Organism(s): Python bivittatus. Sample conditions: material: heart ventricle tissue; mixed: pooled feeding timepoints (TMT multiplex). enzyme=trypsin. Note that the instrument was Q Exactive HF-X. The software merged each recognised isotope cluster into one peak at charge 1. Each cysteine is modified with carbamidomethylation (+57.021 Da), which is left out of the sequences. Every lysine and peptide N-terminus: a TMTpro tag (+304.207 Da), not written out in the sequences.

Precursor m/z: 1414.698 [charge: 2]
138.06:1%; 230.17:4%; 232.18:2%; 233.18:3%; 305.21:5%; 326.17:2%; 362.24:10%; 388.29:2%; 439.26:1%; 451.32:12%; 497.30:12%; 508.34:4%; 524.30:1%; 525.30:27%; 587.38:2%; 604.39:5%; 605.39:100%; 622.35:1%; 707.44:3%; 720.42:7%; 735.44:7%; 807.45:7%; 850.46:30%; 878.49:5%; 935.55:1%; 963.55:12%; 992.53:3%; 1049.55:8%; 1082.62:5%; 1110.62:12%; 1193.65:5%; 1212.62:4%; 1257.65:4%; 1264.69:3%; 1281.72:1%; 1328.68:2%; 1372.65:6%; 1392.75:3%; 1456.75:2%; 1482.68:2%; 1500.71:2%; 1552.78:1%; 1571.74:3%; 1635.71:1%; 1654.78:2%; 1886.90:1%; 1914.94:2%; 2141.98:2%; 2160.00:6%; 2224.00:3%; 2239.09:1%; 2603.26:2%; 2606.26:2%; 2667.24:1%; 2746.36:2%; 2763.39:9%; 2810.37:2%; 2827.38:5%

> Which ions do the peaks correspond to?
451.32 y(1)
508.34 y(2)
605.39 y(3)
720.42 y(4)
807.45 y(5)
878.49 y(6)
992.53 y(7)
1049.55 y(8)
1212.62 y(9)
1372.65 y(10)
1500.71 y(11)
1571.74 y(12)
362.24 b(1)
525.30 b(2)
622.35 b(3)
735.44 b(4)
850.46 b(5)
963.55 b(6)
1110.62 b(7)
1257.65 b(8)
1328.68 b(9)
1456.75 b(10)
2224.00 b(17)
587.38 y(3)-H2O
1654.78 y(13)-CH4SO
1914.94 y(15)-CH4SO
1193.65 b(8)-CH4SO
1264.69 b(9)-CH4SO
1392.75 b(10)-CH4SO
1552.78 b(11)-CH4SO
1886.90 b(14)-CH4SO
2160.00 b(17)-CH4SO
497.30 a(2)
707.44 a(4)
935.55 a(6)
1082.62 a(7)
326.17 internal PLD
439.26 internal PLDL
305.21 intact tag

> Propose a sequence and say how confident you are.
GYPLDLFM[Oxidation]AQCYGNASDPGK (prob. 99%)